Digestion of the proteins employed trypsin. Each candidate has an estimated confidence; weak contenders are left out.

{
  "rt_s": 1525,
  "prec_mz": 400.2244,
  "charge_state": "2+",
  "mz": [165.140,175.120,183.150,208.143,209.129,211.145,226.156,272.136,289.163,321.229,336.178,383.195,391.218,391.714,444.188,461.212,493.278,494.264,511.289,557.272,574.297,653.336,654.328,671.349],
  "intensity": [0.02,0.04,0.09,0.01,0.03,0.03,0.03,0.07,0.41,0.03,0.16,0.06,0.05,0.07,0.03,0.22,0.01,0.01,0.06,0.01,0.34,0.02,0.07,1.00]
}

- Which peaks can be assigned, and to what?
  y1 +R 175.120, y2 +N 289.163, y4 +GD 461.212, y5 +L 574.297, y6 +P 671.349, y6^2 336.178, b2 +KP 226.156, b5 +LGD 511.289, y2-NH3 272.136, y4-NH3 444.188, y5-NH3 557.272, y6-H2O 653.336, y6-NH3 654.328, b2-H2O 208.143, b2-NH3 209.129, b3-H2O 321.229, b5-H2O 493.278, b5-NH3 494.264, precursor-H2O^2 391.218, precursor-NH3^2 391.714, internal-PL-CO 183.150, internal-PL 211.145, internal-PLGD 383.195

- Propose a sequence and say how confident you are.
  KPLGDNR, 99%

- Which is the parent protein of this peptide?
  FCS-Like Zinc finger 1 (FLZ1, Q9FGQ9), residues 106 to 112; the same sequence is also encoded elsewhere (other genes: 1).

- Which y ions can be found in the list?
  y1, y2, y4, y5 and y6.

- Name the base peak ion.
  m/z 671.349 is due to y6, that is, the last 6 residues (PLGDNR), charge 1+.

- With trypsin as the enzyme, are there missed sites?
  Missed cleavages: none.